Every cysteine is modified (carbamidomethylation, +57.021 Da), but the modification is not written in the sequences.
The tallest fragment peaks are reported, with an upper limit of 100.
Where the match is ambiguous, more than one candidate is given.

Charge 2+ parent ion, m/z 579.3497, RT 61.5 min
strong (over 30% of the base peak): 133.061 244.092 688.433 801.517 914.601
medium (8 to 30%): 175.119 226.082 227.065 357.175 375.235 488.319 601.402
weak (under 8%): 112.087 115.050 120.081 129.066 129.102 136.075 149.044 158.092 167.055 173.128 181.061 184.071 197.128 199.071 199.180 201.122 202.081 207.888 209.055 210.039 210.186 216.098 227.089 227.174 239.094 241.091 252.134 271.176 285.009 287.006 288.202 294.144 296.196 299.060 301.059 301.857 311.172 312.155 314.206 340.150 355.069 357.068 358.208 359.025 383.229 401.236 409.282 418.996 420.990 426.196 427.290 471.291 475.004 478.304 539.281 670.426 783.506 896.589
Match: DQILSLLSLR - 99%
Molecular formula: C51H92N14O16; Calculated mass: 1156.6816 Da; Error: +2.8 ppm; Matched intensity: 76%; Backbone bonds with an ion: 8 of 9; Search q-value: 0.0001; Observed mass: 1156.685 Da; Residues whose order the peaks leave open: D1-Q2
Matched peaks: imm R-NH3 (112.087) | y1-NH3 (158.092) | internal LS-CO (173.128) | y1 (175.119) | internal IL-CO (199.180) | internal LS (201.122) | a2 (216.098) | b2-H2O (226.082) | b2-NH3 (227.065) | internal IL (227.174) | b2 (244.092) | y2-NH3 (271.176) | y2 (288.202) | internal ILS-H2O (296.196) | internal ILS (314.206) | b3-NH3 (340.150) | b3 (357.175) | y3-NH3 (358.208) | y3 (375.235) | internal SLLS (401.236) | internal ILSL (427.290) | y4-NH3 (471.291) | y4 (488.319) | b5-H2O (539.281) | y5 (601.402) | y6-H2O (670.426) | y6 (688.433) | y7-H2O (783.506) | y7 (801.517) | y8-H2O (896.589) | y8 (914.601)

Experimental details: The peptides come from proteins digested with trypsin. How were the spectra acquired? On Q Exactive, using HCD.